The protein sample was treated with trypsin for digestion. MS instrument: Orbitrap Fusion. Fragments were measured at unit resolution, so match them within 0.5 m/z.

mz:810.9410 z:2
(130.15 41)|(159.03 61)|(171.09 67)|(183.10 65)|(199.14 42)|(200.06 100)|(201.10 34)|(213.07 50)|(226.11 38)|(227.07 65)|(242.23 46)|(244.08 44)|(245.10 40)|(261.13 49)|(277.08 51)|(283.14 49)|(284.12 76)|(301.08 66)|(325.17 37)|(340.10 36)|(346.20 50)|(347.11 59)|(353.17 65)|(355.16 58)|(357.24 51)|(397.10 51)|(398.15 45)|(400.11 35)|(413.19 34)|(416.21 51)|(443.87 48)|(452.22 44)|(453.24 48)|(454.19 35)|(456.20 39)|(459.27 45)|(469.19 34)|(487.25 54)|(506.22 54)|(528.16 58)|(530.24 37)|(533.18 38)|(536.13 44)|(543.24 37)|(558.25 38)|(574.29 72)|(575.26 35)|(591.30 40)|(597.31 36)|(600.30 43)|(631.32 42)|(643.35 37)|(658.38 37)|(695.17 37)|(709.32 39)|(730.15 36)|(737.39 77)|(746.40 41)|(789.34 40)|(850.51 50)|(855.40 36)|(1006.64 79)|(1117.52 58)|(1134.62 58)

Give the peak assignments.
  261.13 y2 +NK
  574.29 y5 +SIL
  737.39 y6 +Y
  850.51 y7 +I
  1006.64 y9 +GV
  1134.62 y10 +Q
  200.06 b2 +AQ
  301.08 b3 +T
  183.10 b2-NH3
  283.14 b3-H2O
  284.12 b3-NH3
  469.19 b4-H2O or y4-H2O
  487.25 y4 or b4
  159.03 immonium W
  575.26 y5 M+1

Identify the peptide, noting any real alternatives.
AQTWQGVIYSILNK, probability 0.99

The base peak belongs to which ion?
The peak at m/z 200.06 belongs to b2, i.e. the first 2 residues (AQ), charge 1+.

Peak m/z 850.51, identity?
The peak at m/z 850.51 is the ion y7, which here means the last 7 residues (IYSILNK), charge 1+.